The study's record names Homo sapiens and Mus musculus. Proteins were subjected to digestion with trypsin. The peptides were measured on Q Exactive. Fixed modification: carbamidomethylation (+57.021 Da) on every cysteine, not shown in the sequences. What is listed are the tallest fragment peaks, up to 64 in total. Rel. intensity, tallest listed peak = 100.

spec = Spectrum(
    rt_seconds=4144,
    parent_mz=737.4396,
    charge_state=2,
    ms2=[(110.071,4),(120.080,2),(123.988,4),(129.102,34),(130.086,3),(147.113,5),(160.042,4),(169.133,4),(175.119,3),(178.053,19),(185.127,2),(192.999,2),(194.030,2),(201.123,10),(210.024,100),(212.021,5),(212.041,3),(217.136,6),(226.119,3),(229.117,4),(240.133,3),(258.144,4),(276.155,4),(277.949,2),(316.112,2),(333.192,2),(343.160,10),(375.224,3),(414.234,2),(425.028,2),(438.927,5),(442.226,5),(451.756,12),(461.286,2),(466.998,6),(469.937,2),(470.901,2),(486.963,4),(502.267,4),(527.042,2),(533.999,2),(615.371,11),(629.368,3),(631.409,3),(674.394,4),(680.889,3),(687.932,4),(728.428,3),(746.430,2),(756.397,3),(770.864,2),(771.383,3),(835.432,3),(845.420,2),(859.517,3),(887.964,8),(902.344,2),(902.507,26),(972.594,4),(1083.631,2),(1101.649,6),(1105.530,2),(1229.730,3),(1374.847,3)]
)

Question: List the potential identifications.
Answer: LMKEILDKKVEK (confidence 99%)

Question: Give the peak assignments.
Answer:
mz,ion
129.102,y1-H2O
615.371,y10 2+
217.136,a2
1101.649,y9
147.113,y1
972.594,y8
502.267,b4
258.144,y2-H2O
276.155,y2
631.409,y5
680.889,y11 2+
859.517,y7
1229.730,y10
130.086,y1-NH3
375.224,y3
728.428,b6
1083.631,y9-H2O
746.430,y6